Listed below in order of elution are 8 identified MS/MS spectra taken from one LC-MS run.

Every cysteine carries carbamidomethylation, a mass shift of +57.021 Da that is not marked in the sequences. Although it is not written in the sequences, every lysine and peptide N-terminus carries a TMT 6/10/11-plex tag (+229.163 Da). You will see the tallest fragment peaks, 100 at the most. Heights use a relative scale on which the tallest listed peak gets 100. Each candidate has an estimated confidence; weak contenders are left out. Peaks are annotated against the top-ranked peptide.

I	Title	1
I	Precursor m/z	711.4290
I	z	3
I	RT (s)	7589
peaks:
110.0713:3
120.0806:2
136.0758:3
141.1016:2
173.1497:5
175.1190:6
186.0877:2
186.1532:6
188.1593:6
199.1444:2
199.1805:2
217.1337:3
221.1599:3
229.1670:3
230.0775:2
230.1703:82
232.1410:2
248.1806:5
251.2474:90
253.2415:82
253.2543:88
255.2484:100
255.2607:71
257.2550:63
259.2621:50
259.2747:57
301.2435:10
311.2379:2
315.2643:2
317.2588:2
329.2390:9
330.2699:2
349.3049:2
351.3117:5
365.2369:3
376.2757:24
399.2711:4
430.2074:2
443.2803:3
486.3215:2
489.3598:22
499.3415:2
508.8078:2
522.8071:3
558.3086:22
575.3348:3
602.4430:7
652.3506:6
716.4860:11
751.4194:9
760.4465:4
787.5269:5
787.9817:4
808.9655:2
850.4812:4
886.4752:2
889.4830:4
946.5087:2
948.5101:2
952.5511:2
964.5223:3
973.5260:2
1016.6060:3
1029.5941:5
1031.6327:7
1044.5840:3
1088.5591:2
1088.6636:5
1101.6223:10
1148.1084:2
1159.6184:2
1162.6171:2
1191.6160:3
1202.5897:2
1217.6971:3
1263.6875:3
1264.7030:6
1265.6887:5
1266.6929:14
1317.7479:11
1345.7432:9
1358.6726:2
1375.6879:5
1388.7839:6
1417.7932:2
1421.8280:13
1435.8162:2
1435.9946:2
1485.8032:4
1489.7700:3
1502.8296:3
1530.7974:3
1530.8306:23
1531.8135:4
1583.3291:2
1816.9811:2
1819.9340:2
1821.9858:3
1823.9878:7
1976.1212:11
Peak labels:
376.2757: y1 +K
489.3598: y2 +L
602.4430: y3 +I
716.4860: y4 +N
787.5269: y5 +A
1031.6327: y7 +PF
1088.6636: y8 +G
1217.6971: y9 +E
787.9817: y10++ +K
329.2390: b1 +V
443.2803: b2 +N
558.3086: b3 +D
522.8071: b5++ +KE
1101.6223: b6 +G
1345.7432: b8 +PF
1530.8306: b10 +AN
301.2435: a1
1317.7479: a8
1502.8296: a10
120.0806: imm. F
230.1703: tag ion
Putative peptide: VNDKEGPFANILK (prob. 99%)
Elemental formula: C89[13C]12H165N20[15N]3O26
Precursor mass error: +2.0 ppm
Backbone bonds with an ion: 11 of 12
Source protein: Receptor ligand binding region domain-containing protein (MGAL_10B090622, A0A8B6HC44)
Looks chimeric with: YSTAVVNLIGR (2+, m/z 711.42): y1 175.1190, y2 232.1410, b4 652.3506, b5 751.4194, b6 850.4812, b7 964.5223

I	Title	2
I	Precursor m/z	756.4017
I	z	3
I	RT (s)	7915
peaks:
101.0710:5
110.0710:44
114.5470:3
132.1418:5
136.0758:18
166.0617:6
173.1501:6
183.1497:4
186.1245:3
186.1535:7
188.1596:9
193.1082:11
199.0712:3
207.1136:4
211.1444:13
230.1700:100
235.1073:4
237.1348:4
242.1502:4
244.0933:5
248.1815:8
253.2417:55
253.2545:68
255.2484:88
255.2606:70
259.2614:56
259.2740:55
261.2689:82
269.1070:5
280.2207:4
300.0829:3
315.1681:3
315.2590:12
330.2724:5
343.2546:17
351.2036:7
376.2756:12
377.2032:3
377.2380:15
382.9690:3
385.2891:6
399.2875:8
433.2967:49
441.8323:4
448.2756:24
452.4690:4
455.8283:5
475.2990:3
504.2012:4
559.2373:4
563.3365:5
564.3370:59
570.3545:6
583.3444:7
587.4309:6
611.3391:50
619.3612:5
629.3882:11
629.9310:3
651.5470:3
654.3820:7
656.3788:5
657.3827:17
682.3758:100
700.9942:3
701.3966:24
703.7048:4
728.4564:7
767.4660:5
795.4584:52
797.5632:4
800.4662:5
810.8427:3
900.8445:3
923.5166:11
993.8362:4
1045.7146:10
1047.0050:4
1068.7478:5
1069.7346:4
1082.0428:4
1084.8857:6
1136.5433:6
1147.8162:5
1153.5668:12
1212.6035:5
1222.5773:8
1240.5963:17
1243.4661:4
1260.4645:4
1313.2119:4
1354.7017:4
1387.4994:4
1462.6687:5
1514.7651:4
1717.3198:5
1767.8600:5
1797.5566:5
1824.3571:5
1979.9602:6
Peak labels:
376.2756: y1 +K
433.2967: y2 +G
564.3370: y3 +M
701.3966: y4 +H
351.2036: y4++
800.4662: y5 +V
377.2380: b1 +F
448.2756: b2 +A
611.3391: b3 +Y
682.3758: b4 +A
795.4584: b5 +L
923.5166: b6 +Q
1153.5668: b8 +DD
1240.5963: b9 +S
1136.5433: b8-NH3
583.3444: a3
654.3820: a4
767.4660: a5
1212.6035: a9
315.1681: int SIN
101.0710: imm. Q
110.0710: imm. H
136.0758: imm. Y
230.1700: tag ion
Putative peptide: FAYALQDDSINVHMGK (prob. 99%)
Elemental formula: C96[13C]8H161N23[15N]2O29S
Precursor mass error: +0.5 ppm
Backbone bonds with an ion: 13 of 15
Source protein: Aladin (MGAL_10B045317, A0A8B6GVE8)

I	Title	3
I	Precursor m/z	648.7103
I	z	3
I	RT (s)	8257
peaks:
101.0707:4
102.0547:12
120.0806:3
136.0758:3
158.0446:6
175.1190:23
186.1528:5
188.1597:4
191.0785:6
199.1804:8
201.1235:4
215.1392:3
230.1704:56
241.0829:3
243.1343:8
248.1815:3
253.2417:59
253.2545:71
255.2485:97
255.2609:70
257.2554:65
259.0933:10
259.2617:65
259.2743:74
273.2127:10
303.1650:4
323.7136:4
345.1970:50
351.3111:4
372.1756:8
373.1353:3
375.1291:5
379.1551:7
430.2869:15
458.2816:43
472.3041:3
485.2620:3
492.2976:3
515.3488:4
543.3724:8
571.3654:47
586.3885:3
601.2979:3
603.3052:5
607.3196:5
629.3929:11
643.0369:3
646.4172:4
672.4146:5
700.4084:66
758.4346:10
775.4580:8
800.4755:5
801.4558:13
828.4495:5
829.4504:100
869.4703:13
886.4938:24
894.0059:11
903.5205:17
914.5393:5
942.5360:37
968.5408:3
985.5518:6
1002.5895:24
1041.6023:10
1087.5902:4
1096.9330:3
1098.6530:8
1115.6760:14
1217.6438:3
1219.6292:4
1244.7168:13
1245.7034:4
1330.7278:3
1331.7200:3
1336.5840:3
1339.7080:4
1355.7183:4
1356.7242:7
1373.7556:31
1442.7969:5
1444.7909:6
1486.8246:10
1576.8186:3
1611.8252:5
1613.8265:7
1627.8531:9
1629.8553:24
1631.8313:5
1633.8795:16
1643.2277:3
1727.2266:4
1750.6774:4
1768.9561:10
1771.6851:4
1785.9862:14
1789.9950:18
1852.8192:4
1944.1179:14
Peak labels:
175.1190: y1 +R
646.4172: y3 +NK
323.7136: y3++
775.4580: y4 +E
903.5205: y5 +Q
1002.5895: y6 +V
1115.6760: y7 +L
1244.7168: y8 +E
1373.7556: y9 +E
345.1970: b1 +D
458.2816: b2 +L
571.3654: b3 +I
700.4084: b4 +E
829.4504: b5 +E
942.5360: b6 +L
1041.6023: b7 +V
515.3488: y2-NH3
629.3929: y3-NH3
758.4346: y4-NH3
886.4938: y5-NH3
1098.6530: y7-NH3
1356.7242: y9-NH3
430.2869: a2
543.3724: a3
672.4146: a4
801.4558: a5
914.5393: a6
643.0369: precursor-NH3+++
1944.1179: precursor
372.1756: int IEE
485.2620: int LIEE
101.0707: imm. Q
102.0547: imm. E
230.1704: tag ion
Putative peptide: DLIEELVQENKR (prob. 99%)
Elemental formula: C79[13C]8H148N20[15N]2O27
Precursor mass error: -0.1 ppm
Backbone bonds with an ion: 10 of 11
Source protein: Vitellogenin (MGAL_10B083961, A0A8B6F3S5)

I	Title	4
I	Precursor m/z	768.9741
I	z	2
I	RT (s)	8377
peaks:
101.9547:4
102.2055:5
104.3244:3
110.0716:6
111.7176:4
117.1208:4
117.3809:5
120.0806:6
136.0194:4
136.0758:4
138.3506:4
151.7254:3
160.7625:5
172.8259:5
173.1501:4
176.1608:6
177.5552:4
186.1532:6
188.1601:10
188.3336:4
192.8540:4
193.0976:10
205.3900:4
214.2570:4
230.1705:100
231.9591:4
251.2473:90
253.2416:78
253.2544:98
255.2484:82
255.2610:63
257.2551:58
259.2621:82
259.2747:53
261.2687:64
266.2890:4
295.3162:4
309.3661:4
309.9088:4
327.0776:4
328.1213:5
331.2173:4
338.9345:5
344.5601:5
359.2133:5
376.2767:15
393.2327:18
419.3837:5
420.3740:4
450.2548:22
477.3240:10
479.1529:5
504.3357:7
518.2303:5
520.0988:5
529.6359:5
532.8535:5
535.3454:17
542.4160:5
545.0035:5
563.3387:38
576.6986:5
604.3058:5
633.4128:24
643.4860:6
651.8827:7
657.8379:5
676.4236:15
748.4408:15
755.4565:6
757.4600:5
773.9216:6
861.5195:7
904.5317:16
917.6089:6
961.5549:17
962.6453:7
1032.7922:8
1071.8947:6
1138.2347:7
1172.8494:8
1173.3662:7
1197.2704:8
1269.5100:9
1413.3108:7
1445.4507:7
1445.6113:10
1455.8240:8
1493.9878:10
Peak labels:
376.2767: y1 +K
477.3240: y2 +T
633.4128: y4 +GV
748.4408: y5 +D
861.5195: y6 +L
393.2327: b1 +Y
450.2548: b2 +G
563.3387: b3 +L
676.4236: b4 +I
904.5317: b6 +LD
961.5549: b7 +G
535.3454: a3
136.0758: imm. Y
230.1705: tag ion
Putative peptide: YGLILDGVTK (prob. 99%)
Elemental formula: C66[13C]8H123N13[15N]2O19
Precursor mass error: +0.5 ppm
Backbone bonds with an ion: 9 of 9
Source protein: Usherin (MGAL_10B001837, A0A8B6G9Z6)

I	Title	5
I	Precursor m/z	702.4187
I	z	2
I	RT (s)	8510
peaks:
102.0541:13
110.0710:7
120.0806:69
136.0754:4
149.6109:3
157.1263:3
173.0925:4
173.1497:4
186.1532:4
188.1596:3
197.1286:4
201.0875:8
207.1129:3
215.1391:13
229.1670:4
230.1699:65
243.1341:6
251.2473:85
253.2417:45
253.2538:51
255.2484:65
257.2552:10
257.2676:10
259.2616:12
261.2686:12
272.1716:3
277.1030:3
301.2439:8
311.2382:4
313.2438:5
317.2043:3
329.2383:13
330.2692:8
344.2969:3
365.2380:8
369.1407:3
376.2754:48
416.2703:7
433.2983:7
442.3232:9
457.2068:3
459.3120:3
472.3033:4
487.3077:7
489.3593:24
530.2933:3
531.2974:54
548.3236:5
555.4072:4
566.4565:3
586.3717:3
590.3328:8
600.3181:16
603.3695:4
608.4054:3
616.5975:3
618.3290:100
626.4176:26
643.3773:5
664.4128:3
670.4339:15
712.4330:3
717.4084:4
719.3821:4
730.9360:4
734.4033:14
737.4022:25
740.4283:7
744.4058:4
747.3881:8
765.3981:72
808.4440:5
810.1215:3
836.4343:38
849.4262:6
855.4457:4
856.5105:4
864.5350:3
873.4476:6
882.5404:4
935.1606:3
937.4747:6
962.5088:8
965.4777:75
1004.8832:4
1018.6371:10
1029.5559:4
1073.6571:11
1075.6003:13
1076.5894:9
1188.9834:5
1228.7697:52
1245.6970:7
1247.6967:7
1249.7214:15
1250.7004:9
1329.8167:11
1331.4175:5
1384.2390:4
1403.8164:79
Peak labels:
376.2754: y1 +K
548.3236: y3 +GD
734.4033: y4 +W
849.4262: y5 +D
962.5088: y6 +I
1075.6003: y7 +L
329.2383: b1 +V
442.3232: b2 +L
555.4072: b3 +I
670.4339: b4 +D
856.5105: b5 +W
531.2974: y3-NH3
301.2439: a1
230.1699: tag ion
Putative peptide: VLIDWGDK (prob. 90%)
Elemental formula: C60[13C]8H108N12[15N]2O17
Precursor mass error: +0.2 ppm
Backbone bonds with an ion: 6 of 7
Source protein: Eukaryotic translation initiation factor 5 (MGAL_10B091495, A0A8B6DGB3)

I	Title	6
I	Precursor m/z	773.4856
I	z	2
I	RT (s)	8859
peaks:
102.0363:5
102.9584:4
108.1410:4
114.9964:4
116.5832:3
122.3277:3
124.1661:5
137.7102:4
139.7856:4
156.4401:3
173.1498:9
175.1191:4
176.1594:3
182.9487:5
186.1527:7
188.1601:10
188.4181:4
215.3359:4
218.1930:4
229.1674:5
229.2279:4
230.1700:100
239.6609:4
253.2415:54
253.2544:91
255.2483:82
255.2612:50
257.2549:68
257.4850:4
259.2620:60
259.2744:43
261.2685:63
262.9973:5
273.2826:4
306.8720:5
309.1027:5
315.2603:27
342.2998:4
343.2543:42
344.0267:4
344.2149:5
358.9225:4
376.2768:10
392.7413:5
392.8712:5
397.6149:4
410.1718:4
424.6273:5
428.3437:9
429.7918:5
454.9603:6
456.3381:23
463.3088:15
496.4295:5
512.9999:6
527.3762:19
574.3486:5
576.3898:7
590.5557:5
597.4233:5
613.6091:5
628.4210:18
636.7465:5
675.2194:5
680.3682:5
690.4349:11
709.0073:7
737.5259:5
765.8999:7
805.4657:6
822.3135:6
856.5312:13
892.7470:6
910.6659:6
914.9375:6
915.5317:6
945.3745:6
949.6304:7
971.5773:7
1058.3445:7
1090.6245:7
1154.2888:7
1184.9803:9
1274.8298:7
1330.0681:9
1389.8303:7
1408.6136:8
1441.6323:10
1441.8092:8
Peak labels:
376.2768: y1 +K
463.3088: y2 +S
576.3898: y3 +L
690.4349: y4 +N
805.4657: y5 +D
1090.6245: y8 +ATI
343.2543: b1 +L
456.3381: b2 +L
527.3762: b3 +A
628.4210: b4 +T
856.5312: b6 +ID
315.2603: a1
428.3437: a2
230.1700: tag ion
Putative peptide: LLATIDNLSK (prob. 99%)
Elemental formula: C64[13C]8H126N14[15N]2O20
Precursor mass error: +1.5 ppm
Backbone bonds with an ion: 9 of 9
Source protein: Glycine--tRNA ligase (MGAL_10B063688, A0A8B6D126)

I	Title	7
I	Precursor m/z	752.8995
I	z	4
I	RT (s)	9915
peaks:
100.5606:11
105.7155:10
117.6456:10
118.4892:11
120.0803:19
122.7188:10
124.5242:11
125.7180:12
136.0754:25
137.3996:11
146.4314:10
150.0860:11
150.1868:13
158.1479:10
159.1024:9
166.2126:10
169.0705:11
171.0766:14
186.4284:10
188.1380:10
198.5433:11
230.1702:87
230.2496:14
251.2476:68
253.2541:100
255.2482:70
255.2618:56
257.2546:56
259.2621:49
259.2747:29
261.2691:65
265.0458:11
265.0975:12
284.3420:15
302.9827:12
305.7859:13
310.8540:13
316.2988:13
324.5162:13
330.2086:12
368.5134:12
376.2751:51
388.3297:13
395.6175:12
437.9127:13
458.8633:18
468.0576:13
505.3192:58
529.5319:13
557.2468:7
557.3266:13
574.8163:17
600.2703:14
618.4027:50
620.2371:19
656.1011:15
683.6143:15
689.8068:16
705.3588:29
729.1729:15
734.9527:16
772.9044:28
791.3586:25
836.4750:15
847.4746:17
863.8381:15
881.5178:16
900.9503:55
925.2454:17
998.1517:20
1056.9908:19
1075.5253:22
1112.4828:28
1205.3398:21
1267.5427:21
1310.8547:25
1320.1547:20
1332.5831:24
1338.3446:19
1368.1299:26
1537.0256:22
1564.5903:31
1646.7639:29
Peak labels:
376.2751: y1 +K
505.3192: y2 +E
618.4027: y3 +L
836.4750: y5 +SM
791.3586: b5
574.8163: b6++ +K
705.3588: b8++ +FN
900.9503: b11++ +YLD
120.0803: imm. F
136.0754: imm. Y
230.1702: tag ion
Putative peptide: TTDEDKFNYLDLATSSMLEK (prob. 90%)
Elemental formula: C124[13C]12H217N26[15N]3O44S
Precursor mass error: +0.7 ppm
Backbone bonds with an ion: 8 of 19
Source protein: Eukaryotic translation initiation factor 3 subunit H (MGAL_10B032148, A0A8B6CXE3)

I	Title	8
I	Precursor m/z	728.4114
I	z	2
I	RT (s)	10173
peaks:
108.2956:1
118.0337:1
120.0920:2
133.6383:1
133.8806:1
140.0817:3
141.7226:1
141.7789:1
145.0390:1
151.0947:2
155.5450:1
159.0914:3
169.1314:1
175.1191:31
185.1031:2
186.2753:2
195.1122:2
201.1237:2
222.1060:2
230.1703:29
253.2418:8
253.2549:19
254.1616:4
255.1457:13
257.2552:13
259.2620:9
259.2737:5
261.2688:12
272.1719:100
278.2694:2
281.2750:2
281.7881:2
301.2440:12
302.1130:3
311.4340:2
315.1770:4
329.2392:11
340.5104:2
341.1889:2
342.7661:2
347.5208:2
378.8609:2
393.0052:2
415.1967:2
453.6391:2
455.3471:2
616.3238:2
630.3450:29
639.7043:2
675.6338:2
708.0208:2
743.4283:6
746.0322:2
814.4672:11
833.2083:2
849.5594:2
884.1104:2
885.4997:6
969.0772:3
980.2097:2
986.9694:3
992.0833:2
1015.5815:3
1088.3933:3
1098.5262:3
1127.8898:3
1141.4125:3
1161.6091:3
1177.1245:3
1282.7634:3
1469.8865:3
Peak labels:
175.1191: y1 +R
272.1719: y2 +P
329.2392: b1 +V
630.3450: b3 +WD
743.4283: b4 +L
814.4672: b5 +A
885.4997: b6 +A
254.1616: y2-H2O
255.1457: y2-NH3
301.2440: a1
302.1130: int WD
415.1967: int WDL
159.0914: imm. W
230.1703: tag ion
Putative peptide: VWDLAAALDPR (prob. 99%)
Elemental formula: C64[13C]4H107N16[15N]O18
Precursor mass error: -0.1 ppm
Backbone bonds with an ion: 7 of 10
Source protein: F-box and WD-40 domain protein 1/11 (MGAL_10B061111, A0A8B6D351)

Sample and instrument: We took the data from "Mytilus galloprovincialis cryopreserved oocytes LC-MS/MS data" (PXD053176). Sample: Mytilus galloprovincialis. For digestion, trypsin was used. Recorded on LTQ Orbitrap Elite.